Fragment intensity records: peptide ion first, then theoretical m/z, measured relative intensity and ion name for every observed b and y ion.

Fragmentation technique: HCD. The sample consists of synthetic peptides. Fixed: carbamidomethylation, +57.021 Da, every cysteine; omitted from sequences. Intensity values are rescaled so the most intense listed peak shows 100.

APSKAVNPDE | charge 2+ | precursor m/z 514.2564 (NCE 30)
148.060 25 y1
169.097 21 b2
263.087 13 y2
334.690 6 b7^2+
360.140 100 y3
383.216 8 b8^2+
384.224 8 b4
440.730 30 b9^2+
455.261 12 b5
474.183 19 y4
478.738 43 y9^2+
554.330 26 b6
668.373 81 b7
772.384 6 y7
859.416 23 y8
880.452 13 b9
956.468 7 y9

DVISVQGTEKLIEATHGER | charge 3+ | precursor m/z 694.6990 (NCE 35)
175.119 28 y1
215.103 92 b2
249.625 6 y4^2+
300.148 3 y5^2+
304.162 3 y2
328.187 23 b3
335.667 4 y6^2+
361.183 19 y3
400.188 2 y7^2+
415.219 12 b4
456.730 4 y8^2+
498.242 20 y4
513.272 2 y9^2+
577.320 10 y10^2+
599.290 22 y5
641.841 5 y11^2+
642.364 5 b12^2+
670.327 36 y6
692.365 7 y12^2+
699.367 2 b7
720.876 37 y13^2+
784.905 38 y14^2+
799.369 61 y7
834.439 30 y15^2+
877.955 100 y16^2+
912.453 47 y8
934.497 38 y17^2+
1025.537 31 y9
1153.632 13 y10
1170.636 3 b11
1282.675 5 y11
1383.723 2 y12
1440.744 4 y13

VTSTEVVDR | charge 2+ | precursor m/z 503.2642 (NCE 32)
175.119 26 y1
201.123 30 b2
290.146 4 y2
389.214 11 y3
488.283 26 y4
518.246 1 b5
617.325 22 y5
718.373 22 y6
805.405 100 y7
906.453 31 y8